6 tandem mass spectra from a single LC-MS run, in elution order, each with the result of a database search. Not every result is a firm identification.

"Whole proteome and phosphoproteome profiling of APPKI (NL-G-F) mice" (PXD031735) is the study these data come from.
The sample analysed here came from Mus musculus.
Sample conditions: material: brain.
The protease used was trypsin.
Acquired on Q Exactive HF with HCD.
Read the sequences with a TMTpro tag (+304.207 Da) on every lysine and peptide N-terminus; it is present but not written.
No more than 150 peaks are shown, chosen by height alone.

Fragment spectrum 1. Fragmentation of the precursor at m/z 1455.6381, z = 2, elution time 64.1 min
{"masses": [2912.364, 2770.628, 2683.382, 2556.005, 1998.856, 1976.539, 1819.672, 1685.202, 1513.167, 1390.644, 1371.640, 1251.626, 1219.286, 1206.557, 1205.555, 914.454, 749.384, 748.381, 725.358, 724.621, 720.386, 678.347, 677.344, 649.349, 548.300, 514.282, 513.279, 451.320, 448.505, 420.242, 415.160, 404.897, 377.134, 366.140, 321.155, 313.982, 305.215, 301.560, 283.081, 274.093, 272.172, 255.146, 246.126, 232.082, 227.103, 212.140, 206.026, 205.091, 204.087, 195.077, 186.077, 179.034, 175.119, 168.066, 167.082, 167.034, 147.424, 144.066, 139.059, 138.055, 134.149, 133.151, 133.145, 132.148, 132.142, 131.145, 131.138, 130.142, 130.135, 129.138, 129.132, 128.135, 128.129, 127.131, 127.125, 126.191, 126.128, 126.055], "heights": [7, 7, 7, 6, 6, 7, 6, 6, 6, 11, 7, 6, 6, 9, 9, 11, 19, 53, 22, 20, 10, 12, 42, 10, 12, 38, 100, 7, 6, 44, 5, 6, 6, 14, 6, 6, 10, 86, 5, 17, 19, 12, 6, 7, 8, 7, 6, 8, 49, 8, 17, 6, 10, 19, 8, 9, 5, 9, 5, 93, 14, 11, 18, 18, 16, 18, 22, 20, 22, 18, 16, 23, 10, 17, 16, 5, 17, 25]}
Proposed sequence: DQEAPS(+79.97)PEALPSPGQES(+79.97)PDGPSPR as its M+1 isotope
Confidence in the match: 0.55
Other candidates: DQEAPSPEALPS(+79.97)PGQES(+79.97)PDGPSPR as its M+1 isotope 0.20; DQEAPS(+79.97)PEALPS(+79.97)PGQESPDGPSPR as its M+1 isotope 0.10
These differ only in where the modification sits.
Neutral mass: 2909.262 Da (M+1 peak)
Assigned peaks (first sequence): y5 513.279; b4 748.381; b1 420.242; b3 677.344; y5+i 514.282; reporter 128.135; reporter 130.135; reporter 131.138; y7 725.358; reporter 130.142; y2 272.172; b4+i 749.384; reporter 132.148; reporter 129.138; reporter 133.145; reporter 131.145; reporter 127.131; reporter 126.128; reporter 132.142; reporter 129.132; reporter 127.125; reporter 134.149; y2-NH3 255.146; b2 548.300; b3+i 678.347; b6-H3PO4 914.454; reporter 133.151; reporter 128.129; y1 175.119; intact tag 305.215; a4 720.386; a3 649.349; y12-H3PO4+i 1206.557; y12-H3PO4 1205.555

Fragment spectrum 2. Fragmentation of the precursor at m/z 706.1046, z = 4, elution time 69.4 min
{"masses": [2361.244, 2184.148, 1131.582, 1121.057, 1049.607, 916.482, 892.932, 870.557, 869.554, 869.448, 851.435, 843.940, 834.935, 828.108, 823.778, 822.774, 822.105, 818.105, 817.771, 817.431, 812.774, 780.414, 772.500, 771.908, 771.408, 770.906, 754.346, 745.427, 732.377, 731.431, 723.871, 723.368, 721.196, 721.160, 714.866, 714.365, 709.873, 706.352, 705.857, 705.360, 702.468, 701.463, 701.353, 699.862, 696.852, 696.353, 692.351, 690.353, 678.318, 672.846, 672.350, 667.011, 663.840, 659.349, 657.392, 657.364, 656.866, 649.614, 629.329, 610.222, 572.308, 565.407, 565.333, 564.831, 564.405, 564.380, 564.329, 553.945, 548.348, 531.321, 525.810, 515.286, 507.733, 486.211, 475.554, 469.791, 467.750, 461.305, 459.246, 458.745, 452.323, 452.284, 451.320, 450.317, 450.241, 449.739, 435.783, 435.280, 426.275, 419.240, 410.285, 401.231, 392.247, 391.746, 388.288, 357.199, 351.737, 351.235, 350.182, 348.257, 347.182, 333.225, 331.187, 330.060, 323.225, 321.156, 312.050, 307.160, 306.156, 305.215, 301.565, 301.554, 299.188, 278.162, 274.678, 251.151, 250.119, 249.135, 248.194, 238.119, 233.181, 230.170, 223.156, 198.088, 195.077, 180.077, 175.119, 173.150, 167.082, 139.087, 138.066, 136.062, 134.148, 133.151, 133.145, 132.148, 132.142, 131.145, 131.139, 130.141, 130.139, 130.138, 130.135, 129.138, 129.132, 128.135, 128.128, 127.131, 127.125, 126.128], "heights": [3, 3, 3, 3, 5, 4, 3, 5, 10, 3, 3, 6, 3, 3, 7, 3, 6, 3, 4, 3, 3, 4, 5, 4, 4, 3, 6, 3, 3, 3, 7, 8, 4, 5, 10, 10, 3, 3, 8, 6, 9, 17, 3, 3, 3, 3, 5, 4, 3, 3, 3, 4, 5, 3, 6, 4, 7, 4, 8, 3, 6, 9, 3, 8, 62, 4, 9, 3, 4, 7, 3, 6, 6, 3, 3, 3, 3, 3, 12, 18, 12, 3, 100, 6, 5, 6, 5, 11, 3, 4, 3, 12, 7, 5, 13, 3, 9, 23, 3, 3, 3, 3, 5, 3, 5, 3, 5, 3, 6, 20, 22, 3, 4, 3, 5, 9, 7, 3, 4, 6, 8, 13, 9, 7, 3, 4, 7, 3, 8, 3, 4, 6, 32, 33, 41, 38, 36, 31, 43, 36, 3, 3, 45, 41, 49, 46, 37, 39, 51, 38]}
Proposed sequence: SRPSS(+79.97)DLNNSTLQS(+79.97)PAHLK as its M+1 isotope
Confidence in the match: 0.65
Other candidates: SRPS(+79.97)SDLNNSTLQS(+79.97)PAHLK as its M+1 isotope 0.30
These differ only in where the modification sits.
Neutral mass: 2820.389 Da (M+1 peak)
Assigned peaks (first sequence): y1 451.320; y2 564.405; reporter 127.125; reporter 129.132; reporter 128.135; reporter 130.135; reporter 131.139; reporter 133.145; reporter 129.138; reporter 127.131; reporter 132.148; reporter 126.128; reporter 128.128; reporter 132.142; reporter 130.141; reporter 133.151; reporter 134.148; reporter 131.145; y3²⁺ 351.235; intact tag 305.215; b6-H3PO4²⁺ 458.745; y3 701.463; b5-H3PO4²⁺ 401.231; y1+i 452.323; b6-H3PO4²⁺+i 459.246; y5²⁺ 435.280; y5 869.554; HL-CO internal 223.156; HL internal 251.151; y3+i 702.468; y3²⁺+i 351.737; y2+i 565.407; b9-H3PO4²⁺ 629.329; prec⁴⁺ 705.857; b11-H3PO4²⁺ 723.368; b1 392.247; b11-H3PO4²⁺+i 723.871; b2-NH3 531.321; b6²⁺ 507.733; b8-H3PO4²⁺ 572.308; PAH internal 306.156; b13-H3PO4²⁺ 843.940; b7-H3PO4²⁺ 515.286; b2²⁺ 274.678; y5²⁺+i 435.783; y5+i 870.557; y4 772.500; b2 548.348; b6-H3PO4 916.482; PAHL internal 419.240; b9²⁺ 678.318; b10-H3PO4²⁺ 672.846; y6-H3PO4²⁺ 469.791; reporter 130.138; PAH internal+i 307.160; b13²⁺ 892.932; reporter 130.139; prec-H2O⁴⁺ 701.353

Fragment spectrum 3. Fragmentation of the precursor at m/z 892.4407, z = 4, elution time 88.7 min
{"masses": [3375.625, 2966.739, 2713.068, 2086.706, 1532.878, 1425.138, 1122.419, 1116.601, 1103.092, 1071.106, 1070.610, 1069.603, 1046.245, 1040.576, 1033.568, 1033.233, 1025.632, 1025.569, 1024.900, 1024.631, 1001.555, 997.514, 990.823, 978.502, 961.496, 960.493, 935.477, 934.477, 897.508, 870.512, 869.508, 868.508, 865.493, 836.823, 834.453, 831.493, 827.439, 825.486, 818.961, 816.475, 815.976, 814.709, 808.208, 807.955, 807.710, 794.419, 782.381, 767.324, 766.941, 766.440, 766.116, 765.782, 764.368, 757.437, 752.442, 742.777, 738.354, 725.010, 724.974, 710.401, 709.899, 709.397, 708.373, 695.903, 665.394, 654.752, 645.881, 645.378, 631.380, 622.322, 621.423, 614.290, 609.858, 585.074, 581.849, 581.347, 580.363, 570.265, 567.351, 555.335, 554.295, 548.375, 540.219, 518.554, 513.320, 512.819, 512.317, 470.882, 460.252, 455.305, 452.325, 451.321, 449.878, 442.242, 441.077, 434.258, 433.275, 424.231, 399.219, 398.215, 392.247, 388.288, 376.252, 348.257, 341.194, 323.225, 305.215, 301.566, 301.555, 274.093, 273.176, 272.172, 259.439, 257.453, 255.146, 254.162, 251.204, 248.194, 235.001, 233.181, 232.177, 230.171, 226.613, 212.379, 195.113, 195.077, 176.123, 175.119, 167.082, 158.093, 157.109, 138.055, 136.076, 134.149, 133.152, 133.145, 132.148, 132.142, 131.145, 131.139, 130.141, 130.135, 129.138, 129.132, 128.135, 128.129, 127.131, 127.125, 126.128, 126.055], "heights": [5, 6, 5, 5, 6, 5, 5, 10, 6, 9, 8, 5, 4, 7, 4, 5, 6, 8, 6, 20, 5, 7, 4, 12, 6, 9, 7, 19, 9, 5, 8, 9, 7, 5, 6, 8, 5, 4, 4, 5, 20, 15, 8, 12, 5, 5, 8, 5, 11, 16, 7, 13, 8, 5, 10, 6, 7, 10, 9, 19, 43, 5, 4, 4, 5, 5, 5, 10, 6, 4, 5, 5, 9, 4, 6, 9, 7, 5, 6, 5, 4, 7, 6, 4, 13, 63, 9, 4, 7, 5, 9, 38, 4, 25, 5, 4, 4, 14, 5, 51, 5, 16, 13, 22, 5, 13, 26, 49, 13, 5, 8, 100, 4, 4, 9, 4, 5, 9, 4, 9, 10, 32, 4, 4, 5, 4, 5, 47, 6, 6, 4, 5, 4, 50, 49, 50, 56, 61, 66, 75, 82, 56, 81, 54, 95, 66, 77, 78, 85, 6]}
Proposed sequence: AKTDHGAEIVYKS(+79.97)PVVS(+79.97)GDTS(+79.97)PR
Confidence in the match: 0.85
Other candidates: AKTDHGAEIVY(+79.97)KSPVVS(+79.97)GDTS(+79.97)PR 0.10
These differ only in where the modification sits.
Cleavages seen: 14 of 22
Neutral mass: 3565.734 Da
Assigned peaks (first sequence): y2 272.172; reporter 128.135; reporter 126.128; reporter 130.141; reporter 129.138; reporter 127.125; reporter 127.131; reporter 131.139; reporter 131.145; reporter 128.129; b4²⁺ 512.819; reporter 132.142; reporter 130.135; reporter 132.148; reporter 129.132; reporter 134.149; reporter 133.145; reporter 133.152; y1 175.119; b8²⁺ 709.899; intact tag 305.215; y4-H3PO4 442.242; a1 348.257; b4 1024.631; b10²⁺ 815.976; b8²⁺+i 710.401; b9²⁺ 766.440; b1 376.252; b4²⁺+i 513.320; b9²⁺+i 766.941; b7²⁺ 645.378; b5²⁺ 581.347; b6²⁺ 609.858; y2-NH3 255.146; b11²⁺ 897.508; y2+i 273.176; y1-NH3 158.093; y4 540.219; b12³⁺ 742.777; b5²⁺+i 581.849; b4+i 1025.632; y6-H3PO4 614.290; b3²⁺ 455.305; y1+i 176.123; b7²⁺+i 645.881; b10²⁺+i 816.475; b22-NH3 3375.625; b9-H2O²⁺ 757.437; y3-H3PO4 341.194; y2-H2O 254.162; y1-H2O 157.109; Imm-Y 136.076

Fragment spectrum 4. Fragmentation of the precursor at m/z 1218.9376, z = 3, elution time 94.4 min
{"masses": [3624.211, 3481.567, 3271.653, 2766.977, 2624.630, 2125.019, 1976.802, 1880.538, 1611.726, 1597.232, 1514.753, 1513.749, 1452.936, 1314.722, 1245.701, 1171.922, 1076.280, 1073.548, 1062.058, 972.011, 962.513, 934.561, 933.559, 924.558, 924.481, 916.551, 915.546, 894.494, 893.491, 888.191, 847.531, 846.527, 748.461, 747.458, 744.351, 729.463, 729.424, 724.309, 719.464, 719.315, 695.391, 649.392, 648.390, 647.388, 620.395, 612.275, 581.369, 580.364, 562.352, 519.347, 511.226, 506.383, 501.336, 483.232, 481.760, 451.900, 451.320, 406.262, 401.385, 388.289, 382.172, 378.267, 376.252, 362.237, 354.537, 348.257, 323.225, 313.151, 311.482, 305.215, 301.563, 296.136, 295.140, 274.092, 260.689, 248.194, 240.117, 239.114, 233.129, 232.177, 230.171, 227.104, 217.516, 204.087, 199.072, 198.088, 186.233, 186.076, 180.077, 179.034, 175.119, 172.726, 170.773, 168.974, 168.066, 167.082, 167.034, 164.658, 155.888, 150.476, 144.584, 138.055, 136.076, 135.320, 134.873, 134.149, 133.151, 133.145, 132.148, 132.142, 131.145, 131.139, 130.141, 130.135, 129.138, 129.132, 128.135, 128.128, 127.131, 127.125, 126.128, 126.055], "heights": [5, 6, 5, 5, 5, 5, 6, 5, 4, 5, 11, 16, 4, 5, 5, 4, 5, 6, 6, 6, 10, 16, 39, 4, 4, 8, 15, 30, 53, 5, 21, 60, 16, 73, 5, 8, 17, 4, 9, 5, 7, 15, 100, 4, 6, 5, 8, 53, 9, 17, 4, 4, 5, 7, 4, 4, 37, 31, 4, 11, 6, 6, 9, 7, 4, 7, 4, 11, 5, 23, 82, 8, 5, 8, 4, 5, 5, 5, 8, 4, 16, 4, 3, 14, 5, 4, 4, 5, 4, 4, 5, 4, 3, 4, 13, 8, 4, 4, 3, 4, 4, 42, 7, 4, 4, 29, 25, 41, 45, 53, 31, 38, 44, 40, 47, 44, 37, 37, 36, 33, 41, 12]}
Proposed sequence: TLEVVSPSQSVTGSAGHTPYYQS(+79.97)PTDEK as its M+1 isotope
Confidence in the match: 0.99
Cleavages seen: 12 of 27
Neutral mass: 3653.791 Da (M+1 peak)
Assigned peaks: b3 648.390; b4 747.458; b5 846.527; y5 893.491; reporter 132.142; y2 580.364; reporter 129.138; reporter 132.148; reporter 129.132; reporter 130.141; reporter 126.128; reporter 133.145; reporter 130.135; b6 933.559; reporter 131.139; reporter 128.128; reporter 128.135; y1 451.320; reporter 127.131; reporter 127.125; reporter 131.145; b1 406.262; y5+i 894.494; reporter 134.149; reporter 133.151; intact tag 305.215; b5+i 847.531; b2 519.347; b6+i 934.561; b4+i 748.461; y10-H3PO4 1513.749; b6-H2O 915.546; b3+i 649.392; y10-H3PO4+i 1514.753; PSQ internal 313.151; y6-H3PO4 962.513; y2-H2O 562.352; a4 719.464; b6-H2O+i 916.551; GHT internal 296.136; y2+i 581.369; Imm-Y 136.076; y3 695.391; a3 620.395; a1 378.267; b19-NH3²⁺ 1062.058; HT internal 239.114; y17-H3PO4 2125.019; b2-H2O 501.336; PSQ-H2O internal 295.140; b9 1245.701; b10-H2O 1314.722; y10 1611.726; y6-H3PO4²⁺ 481.760

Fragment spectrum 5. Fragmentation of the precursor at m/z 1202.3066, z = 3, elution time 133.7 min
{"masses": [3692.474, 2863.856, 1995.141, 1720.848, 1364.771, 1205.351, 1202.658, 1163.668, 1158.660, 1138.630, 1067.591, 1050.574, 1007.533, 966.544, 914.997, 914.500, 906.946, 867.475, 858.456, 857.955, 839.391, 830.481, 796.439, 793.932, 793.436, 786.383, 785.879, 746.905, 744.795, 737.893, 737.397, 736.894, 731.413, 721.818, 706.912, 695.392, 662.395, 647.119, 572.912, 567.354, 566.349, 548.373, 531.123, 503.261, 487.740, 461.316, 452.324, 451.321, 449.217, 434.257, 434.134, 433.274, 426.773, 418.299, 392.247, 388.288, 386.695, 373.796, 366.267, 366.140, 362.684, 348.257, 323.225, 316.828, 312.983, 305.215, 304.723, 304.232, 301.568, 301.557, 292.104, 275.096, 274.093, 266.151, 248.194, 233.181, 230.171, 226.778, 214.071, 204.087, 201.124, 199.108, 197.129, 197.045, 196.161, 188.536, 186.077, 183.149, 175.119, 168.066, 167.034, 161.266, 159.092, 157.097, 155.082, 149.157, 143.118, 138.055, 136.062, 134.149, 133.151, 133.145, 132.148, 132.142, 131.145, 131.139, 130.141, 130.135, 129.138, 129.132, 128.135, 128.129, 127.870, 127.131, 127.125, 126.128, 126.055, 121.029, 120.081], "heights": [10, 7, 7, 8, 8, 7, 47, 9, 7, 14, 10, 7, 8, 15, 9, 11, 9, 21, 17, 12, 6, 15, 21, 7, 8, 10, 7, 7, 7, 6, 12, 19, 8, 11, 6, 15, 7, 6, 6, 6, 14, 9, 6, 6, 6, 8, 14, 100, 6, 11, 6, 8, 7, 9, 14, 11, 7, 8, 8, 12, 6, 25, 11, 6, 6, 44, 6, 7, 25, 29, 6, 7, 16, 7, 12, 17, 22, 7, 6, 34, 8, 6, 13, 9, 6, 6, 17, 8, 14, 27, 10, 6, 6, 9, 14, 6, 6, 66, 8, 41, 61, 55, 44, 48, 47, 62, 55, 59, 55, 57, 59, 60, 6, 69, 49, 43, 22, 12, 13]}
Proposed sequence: RSNSVT(+79.97)AGVQADLELEGLAGLATVATEDK as its M+1 isotope
Confidence in the match: 0.45
Other candidates: RSNS(+79.97)VTAGVQADLELEGLAGLATVATEDK as its M+1 isotope 0.40; RS(+79.97)NSVTAGVQADLELEGLAGLATVATEDK as its M+1 isotope 0.05
These differ only in where the modification sits.
Neutral mass: 3603.898 Da (M+1 peak)
Assigned peaks (first sequence): y1 451.321; reporter 127.131; reporter 131.139; reporter 133.151; reporter 128.129; reporter 130.135; reporter 128.135; reporter 129.132; reporter 129.138; reporter 130.141; reporter 133.145; reporter 127.125; reporter 132.142; reporter 131.145; reporter 132.148; intact tag 305.215; reporter 126.128; reporter 134.149; y5 867.475; y4 796.439; b12-H3PO4²⁺ 736.894; b14-H3PO4²⁺+i 858.456; y6 966.544; b5-H2O 830.481; y3 695.392; y8 1138.630; y2 566.349; y1+i 452.324; b14-H3PO4²⁺ 857.955; b12-H3PO4²⁺+i 737.397; b15-H3PO4²⁺ 914.500; y7 1067.591; b12²⁺+i 786.383; b15-H3PO4²⁺+i 914.997; b14²⁺ 906.946; b4-H2O 731.413; b13-H3PO4²⁺ 793.436; b1 461.316; b17-H3PO4²⁺ 1007.533; b13-H3PO4²⁺+i 793.932; b12²⁺ 785.879; b9-H3PO4 1158.660; y7-NH3 1050.574; b3 662.395; b12-H3PO4²⁺+2i 737.893; y2+i 567.354

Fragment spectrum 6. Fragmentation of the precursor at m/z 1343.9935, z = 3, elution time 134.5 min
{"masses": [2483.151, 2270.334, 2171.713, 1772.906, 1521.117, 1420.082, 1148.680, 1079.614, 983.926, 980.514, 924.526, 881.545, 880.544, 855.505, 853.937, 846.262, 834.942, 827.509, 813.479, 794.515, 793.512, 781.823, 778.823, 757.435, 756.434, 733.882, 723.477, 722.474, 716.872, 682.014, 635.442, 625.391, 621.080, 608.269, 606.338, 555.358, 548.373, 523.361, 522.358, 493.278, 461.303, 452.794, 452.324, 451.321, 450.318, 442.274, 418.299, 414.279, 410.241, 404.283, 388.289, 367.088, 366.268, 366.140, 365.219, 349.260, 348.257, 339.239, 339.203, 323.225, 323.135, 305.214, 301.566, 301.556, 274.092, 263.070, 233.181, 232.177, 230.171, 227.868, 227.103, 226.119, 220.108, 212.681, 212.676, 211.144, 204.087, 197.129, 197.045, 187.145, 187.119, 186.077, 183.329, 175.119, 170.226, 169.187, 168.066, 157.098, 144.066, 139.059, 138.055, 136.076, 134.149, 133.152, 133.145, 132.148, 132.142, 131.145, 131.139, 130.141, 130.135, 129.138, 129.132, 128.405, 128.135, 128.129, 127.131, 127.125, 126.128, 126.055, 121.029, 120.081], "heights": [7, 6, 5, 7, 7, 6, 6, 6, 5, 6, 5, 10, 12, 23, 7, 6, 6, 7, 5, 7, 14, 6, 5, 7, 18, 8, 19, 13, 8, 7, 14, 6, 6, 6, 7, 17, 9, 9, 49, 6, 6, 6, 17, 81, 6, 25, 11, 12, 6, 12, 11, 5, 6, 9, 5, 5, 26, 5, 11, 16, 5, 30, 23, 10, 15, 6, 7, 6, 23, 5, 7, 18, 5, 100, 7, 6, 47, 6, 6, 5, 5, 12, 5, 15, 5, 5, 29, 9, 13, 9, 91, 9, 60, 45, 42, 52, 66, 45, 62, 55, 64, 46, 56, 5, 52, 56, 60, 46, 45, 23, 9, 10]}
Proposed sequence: HLSNVS(+79.97)STGSIDM(+15.99)VDS(+79.97)PQLATLADEVSASLAK as its M+2 isotope
Confidence in the match: 0.15
Other candidates: HLSNVSS(+79.97)TGSIDM(+15.99)VDS(+79.97)PQLATLADEVSASLAK as its M+2 isotope 0.15; HLSNVSSTGSIDM(+15.99)VDS(+79.97)PQLAT(+79.97)LADEVSASLAK as its M+2 isotope 0.15; HLSNVSSTGS(+79.97)IDM(+15.99)VDS(+79.97)PQLATLADEVSASLAK as its M+2 isotope 0.10
These differ only in where the modification sits.
Neutral mass: 4028.959 Da (M+2 peak)
Assigned peaks (first sequence): y1 451.321; reporter 132.142; reporter 130.135; reporter 131.139; reporter 127.131; reporter 134.149; reporter 128.129; reporter 129.132; reporter 130.141; reporter 128.135; reporter 132.148; y2 522.358; reporter 127.125; reporter 129.138; reporter 131.145; reporter 126.128; reporter 133.152; reporter 133.145; intact tag 305.214; b1 442.274; b5 855.505; y4+i 723.477; b4 756.434; y1+i 452.324; b2 555.358; y5 793.512; y3 635.442; y4 722.474; y6 880.544; a1 414.279; PQL internal 339.203; y6+i 881.545; y2+i 523.361; a5 827.509; b4+i 757.435; y5+i 794.515; PQLA internal 410.241; b6-H3PO4 924.526